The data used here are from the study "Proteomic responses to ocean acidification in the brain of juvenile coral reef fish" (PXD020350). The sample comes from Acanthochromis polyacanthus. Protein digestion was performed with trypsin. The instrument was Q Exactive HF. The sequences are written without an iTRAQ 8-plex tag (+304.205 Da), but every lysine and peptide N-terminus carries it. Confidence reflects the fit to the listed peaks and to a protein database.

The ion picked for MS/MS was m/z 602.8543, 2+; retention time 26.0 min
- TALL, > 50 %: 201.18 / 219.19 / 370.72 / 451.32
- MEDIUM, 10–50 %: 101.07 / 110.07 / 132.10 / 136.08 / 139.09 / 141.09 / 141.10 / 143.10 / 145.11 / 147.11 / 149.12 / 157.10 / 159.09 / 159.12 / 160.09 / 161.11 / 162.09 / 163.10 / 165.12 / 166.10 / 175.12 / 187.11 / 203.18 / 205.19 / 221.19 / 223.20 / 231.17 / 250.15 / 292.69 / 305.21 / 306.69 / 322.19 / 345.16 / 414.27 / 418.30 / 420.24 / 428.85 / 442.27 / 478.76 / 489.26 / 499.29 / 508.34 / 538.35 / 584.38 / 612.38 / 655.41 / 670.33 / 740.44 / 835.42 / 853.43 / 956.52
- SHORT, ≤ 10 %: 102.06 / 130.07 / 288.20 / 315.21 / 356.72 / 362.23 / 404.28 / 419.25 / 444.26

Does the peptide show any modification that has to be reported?
No reportable modification.

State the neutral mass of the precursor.
From (m/z − 1.00728) × 2 we get 1203.694 Da.

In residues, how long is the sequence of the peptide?
It contains 8 residues.

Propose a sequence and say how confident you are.
HGIQFSVI
Confidence: high
Competing matches: none close

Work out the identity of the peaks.
132.10 (y1 +I) | 231.17 (y2 +V) | 442.27 (b1 +H) | 499.29 (b2 +G) | 612.38 (b3 +I) | 740.44 (b4 +Q) | 370.72 (b4++) | 444.26 (b5++ +F) | 956.52 (b6-H2O) | 478.76 (b6-H2O++) | 414.27 (a1) | 584.38 (a3) | 101.07 (immonium Q) | 110.07 (immonium H) | 305.21 (intact tag)

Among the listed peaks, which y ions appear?
y1 and y2.